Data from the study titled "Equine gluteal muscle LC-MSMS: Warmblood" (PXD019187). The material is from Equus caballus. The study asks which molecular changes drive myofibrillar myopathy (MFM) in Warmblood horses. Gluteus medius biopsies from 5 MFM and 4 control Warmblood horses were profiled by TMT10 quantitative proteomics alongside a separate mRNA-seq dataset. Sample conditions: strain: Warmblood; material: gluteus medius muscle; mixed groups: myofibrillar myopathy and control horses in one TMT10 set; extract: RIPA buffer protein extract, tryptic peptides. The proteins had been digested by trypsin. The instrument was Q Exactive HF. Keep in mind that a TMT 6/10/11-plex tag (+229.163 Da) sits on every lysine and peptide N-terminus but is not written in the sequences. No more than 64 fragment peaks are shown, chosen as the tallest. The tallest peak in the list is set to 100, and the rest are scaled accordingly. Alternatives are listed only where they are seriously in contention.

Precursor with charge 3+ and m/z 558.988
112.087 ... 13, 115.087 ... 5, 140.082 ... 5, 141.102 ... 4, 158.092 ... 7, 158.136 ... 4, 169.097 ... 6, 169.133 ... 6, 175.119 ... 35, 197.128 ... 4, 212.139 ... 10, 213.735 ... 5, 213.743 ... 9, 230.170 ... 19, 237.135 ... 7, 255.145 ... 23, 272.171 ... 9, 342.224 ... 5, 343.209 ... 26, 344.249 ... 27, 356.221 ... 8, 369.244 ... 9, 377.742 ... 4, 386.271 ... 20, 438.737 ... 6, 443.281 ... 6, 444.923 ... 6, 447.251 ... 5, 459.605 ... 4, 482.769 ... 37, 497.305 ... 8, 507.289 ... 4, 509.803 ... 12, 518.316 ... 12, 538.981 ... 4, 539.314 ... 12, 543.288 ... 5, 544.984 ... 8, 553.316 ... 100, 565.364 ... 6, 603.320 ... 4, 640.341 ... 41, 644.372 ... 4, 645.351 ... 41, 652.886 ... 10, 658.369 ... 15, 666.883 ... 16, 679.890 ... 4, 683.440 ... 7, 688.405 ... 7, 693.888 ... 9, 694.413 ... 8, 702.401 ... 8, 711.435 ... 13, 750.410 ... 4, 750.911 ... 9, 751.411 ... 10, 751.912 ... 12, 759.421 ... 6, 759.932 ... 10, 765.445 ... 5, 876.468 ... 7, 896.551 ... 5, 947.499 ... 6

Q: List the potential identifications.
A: {"RPVEAPRPAEAPR": 0.99}

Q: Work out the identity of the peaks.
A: 112.087 -> imm R-NH3, 141.102 -> int. AP-CO, 158.092 -> y1-NH3, 169.097 -> int. AP, 169.133 -> int. PV-CO, 175.119 -> y1, 197.128 -> int. PV, 230.170 -> intact tag, 255.145 -> y2-NH3, 272.171 -> y2, 343.209 -> y3, 356.221 -> b4^2, 386.271 -> b1, 438.737 -> y8-NH3^2, 447.251 -> y8^2, 482.769 -> y9^2, 509.803 -> b7-NH3^2, 518.316 -> b7^2, 543.288 -> y5, 553.316 -> precursor-NH3^3, 565.364 -> b3-NH3, 640.341 -> y6, 645.351 -> y12^2, 658.369 -> b10-NH3^2, 666.883 -> b10^2, 683.440 -> a4, 693.888 -> b11-NH3^2, 694.413 -> b4-NH3, 702.401 -> b11^2, 711.435 -> b4, 765.445 -> b5-NH3, 876.468 -> y8-NH3, 947.499 -> y9-NH3

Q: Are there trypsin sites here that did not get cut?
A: No site was missed.

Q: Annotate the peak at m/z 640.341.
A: It is y6 at m/z 640.341: the last 6 residues (PAEAPR), charge 1+.